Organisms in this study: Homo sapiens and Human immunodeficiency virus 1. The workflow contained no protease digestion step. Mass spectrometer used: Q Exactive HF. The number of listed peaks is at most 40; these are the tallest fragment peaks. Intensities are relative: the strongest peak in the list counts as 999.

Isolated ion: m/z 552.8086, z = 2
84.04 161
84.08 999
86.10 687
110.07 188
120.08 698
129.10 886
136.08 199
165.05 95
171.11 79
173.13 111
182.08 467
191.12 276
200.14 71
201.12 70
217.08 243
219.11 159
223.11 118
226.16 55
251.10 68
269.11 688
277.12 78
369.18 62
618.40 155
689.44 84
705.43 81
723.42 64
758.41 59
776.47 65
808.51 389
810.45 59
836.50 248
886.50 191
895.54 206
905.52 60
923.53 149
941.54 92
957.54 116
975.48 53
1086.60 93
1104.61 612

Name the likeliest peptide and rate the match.
FAKKTFISY
Confidence: 99%
Lower-ranked matches: -

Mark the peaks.
84.08,imm K-NH3
86.10,imm L/I
120.08,imm F
136.08,imm Y
173.13,int IS-CO
182.08,y1+
191.12,a2+
200.14,int AK
201.12,int IS
219.11,b2+
251.10,y2-H2O+
269.11,y2+
723.42,b6+
758.41,y6+
808.51,a7+
836.50,b7+
886.50,y7+
895.54,a8+
905.52,b8-H2O+
923.53,b8+
957.54,y8+
1104.61,p+